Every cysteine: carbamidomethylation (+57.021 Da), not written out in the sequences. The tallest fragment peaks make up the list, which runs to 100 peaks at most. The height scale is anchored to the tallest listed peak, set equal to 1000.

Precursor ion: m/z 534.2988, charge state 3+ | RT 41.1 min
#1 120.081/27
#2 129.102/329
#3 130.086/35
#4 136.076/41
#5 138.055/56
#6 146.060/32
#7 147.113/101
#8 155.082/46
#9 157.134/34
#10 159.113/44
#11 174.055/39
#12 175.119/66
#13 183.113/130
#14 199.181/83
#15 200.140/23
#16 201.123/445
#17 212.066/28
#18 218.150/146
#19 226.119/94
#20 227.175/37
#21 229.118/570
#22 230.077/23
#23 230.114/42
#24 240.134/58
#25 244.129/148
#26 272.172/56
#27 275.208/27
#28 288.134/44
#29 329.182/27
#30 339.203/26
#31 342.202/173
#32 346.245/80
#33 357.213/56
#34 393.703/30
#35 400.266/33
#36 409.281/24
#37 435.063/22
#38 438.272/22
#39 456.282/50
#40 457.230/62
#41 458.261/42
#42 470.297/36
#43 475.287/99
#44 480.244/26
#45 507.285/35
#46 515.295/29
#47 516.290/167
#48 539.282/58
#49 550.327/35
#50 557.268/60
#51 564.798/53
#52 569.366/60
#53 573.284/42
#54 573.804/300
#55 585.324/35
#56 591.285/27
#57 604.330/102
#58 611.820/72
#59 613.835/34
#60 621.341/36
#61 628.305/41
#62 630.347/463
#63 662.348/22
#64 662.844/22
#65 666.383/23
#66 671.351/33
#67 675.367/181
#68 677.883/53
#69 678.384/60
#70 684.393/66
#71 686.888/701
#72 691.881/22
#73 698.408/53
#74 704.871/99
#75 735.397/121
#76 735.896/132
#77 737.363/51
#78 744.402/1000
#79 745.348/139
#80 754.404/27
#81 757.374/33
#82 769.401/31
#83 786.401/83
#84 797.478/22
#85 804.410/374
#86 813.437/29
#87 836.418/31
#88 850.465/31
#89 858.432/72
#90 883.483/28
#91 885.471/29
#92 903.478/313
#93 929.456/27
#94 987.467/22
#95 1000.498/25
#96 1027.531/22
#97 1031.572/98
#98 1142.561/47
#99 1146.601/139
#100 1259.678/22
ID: IDLLDKVEAEEKAK
Match probability: 99%
Modifications: none; Intensity explained: 74%; Bond coverage: 13 of 13; Protein: GTPase Obg (obg, Q8X9K7); Neutral mass: 1599.875 Da; Order taken from the database: none
Ions assigned: y1-H2O = 129.102; y1-NH3 = 130.086; y1 = 147.113; int. LL-CO = 199.181; y2-H2O = 200.140; a2 = 201.123; y2 = 218.150; int. LL = 227.175; b2 = 229.118; int. DK = 244.129; y6-H2O++ = 329.182; b3 = 342.202; y3 = 346.245; int. LDK = 357.213; y7-H2O++ = 393.703; int. LDKV = 456.282; int. DLLD = 457.230; y4-NH3 = 458.261; int. LLDK = 470.297; y4 = 475.287; y9-H2O++ = 507.285; y9++ = 516.290; y10-H2O++ = 564.798; y10++ = 573.804; y5 = 604.330; y11-H2O++ = 621.341; y11++ = 630.347; y6 = 675.367; y12-H2O++ = 677.883; y12-H2O++ isotope = 678.384; y12++ = 686.888; b6 = 698.408; y13-H2O++ = 735.397; y13-H2O++ isotope = 735.896; y13++ = 744.402; y7-H2O = 786.401; b7 = 797.478; y7 = 804.410; y8-H2O = 885.471; y8 = 903.478; y9 = 1031.572; y10 = 1146.601; y11 = 1259.678

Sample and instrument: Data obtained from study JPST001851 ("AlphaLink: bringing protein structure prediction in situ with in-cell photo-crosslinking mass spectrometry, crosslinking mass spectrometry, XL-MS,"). The sample was obtained from Escherichia coli. Escherichia coli K12 cells were grown with the photo-reactive amino acid photo-leucine and UV crosslinked in vivo; the membrane fraction was digested and crosslinked peptides enriched by strong cation exchange and size-exclusion chromatography. The crosslinks serve as distance restraints for AlphaLink, a modified AlphaFold2 that integrates experimental contacts into structure prediction. Sample details: run type: fraction series; strain: K12; material: cells; treatment: photo-leucine labelling and in-cell UV crosslinking; dose: 0.75 mM photo-leucine; time: 22 h growth; medium: M9 minimal medium with 0.2% glucose; extract: membrane fraction, crosslinked peptides enriched by SCX and SEC; fraction: SCX20_SEC10. The protease used was trypsin. Analysis was carried out on Orbitrap Fusion Lumos.